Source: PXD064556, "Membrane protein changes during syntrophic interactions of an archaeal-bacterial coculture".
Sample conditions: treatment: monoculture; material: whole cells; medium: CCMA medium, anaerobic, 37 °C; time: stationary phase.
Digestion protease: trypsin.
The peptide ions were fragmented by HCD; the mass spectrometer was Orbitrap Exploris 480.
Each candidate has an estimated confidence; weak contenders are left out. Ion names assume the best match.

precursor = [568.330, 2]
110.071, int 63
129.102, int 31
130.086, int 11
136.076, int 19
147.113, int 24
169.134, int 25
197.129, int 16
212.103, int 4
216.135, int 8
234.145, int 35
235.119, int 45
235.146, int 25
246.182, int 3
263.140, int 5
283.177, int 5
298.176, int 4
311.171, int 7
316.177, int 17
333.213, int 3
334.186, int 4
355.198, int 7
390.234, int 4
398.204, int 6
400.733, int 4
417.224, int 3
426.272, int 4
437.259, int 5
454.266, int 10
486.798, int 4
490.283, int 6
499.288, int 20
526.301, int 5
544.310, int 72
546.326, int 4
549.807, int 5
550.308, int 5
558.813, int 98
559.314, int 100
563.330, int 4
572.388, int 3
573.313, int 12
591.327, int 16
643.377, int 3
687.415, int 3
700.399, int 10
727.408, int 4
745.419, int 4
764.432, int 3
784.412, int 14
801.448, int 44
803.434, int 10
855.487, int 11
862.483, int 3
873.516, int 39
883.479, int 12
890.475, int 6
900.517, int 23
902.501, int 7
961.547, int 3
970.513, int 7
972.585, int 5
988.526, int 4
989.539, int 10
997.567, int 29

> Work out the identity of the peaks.
147.11: y1
246.18: y2
572.39: y5
687.42: y6
873.52: y8
437.26: y8++
972.59: y9
486.80: y9++
263.14: b2
890.48: b8
989.54: b9
129.10: y1-H2O
130.09: y1-NH3
235.15: a2
862.48: a8
961.55: a9
136.08: immonium Y

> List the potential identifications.
YVSVDRGIVK [99%]